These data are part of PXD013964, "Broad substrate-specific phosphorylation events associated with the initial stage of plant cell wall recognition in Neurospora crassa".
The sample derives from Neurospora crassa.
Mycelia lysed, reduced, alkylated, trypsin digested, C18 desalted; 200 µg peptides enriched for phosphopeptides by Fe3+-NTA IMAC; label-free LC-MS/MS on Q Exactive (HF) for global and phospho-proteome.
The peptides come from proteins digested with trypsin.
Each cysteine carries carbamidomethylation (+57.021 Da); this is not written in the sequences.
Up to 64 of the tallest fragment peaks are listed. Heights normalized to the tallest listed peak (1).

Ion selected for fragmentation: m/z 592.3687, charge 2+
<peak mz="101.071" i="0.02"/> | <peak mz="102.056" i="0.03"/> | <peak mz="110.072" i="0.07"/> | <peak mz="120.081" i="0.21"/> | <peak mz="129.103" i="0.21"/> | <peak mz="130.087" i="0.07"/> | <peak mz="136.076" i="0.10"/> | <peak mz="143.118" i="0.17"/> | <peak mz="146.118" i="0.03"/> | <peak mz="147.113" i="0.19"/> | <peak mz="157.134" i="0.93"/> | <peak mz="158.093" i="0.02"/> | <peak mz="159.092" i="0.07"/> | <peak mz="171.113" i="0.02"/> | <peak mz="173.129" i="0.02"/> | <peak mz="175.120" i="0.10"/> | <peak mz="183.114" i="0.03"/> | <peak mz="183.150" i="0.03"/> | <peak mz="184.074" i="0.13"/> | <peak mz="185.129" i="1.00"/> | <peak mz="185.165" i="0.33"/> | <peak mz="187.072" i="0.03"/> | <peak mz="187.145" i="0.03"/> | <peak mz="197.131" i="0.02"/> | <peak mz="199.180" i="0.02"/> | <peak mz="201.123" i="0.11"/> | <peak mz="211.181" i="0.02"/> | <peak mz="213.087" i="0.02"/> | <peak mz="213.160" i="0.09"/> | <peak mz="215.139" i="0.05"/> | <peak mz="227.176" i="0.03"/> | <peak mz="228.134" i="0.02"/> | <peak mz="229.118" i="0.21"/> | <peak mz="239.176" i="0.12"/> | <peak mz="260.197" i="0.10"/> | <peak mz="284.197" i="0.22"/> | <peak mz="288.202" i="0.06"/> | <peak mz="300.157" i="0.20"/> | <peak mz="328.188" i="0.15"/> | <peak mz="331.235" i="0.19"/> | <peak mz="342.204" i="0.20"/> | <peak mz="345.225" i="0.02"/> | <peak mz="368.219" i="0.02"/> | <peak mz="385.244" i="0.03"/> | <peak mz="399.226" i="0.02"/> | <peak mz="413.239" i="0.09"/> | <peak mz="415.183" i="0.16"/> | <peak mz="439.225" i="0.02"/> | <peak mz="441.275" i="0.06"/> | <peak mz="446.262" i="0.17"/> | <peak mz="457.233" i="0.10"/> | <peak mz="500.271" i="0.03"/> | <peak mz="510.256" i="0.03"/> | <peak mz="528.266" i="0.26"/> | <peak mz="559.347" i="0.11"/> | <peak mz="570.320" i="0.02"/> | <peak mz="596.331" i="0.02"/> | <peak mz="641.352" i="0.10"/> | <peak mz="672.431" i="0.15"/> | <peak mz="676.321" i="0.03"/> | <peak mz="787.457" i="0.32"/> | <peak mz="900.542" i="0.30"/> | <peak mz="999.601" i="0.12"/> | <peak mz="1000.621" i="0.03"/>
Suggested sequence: ALVIDLIDALK
Match confidence: 0.99
Modifications: none
Elemental formula: C55H98N12O16
Error: +0.4 ppm
Intensity explained: 71%
Bond coverage: 9 of 10
Protein match: COP9 signalosome complex subunit 4 (csn-4, Q7S0P8)
Protein positions: 64-74
Precursor neutral mass: 1182.723 Da
Fragment annotation: 129.103 = y1-H2O, 130.087 = y1-NH3, 147.113 = y1, 157.134 = a2, 185.129 = b2, 185.165 = LV-CO internal, 187.072 = DA internal, 199.180 = LI-CO internal, 201.123 = ID-CO internal, 213.160 = LV internal, 227.176 = LI internal, 229.118 = ID internal, 260.197 = y2, 284.197 = b3, 300.157 = IDA internal, 328.188 = VID internal, 331.235 = y3, 342.204 = IDL internal, 413.239 = LIDA internal, 441.275 = LVID internal, 446.262 = y4, 457.233 = DLID internal, 559.347 = y5, 672.431 = y6, 787.457 = y7, 900.542 = y8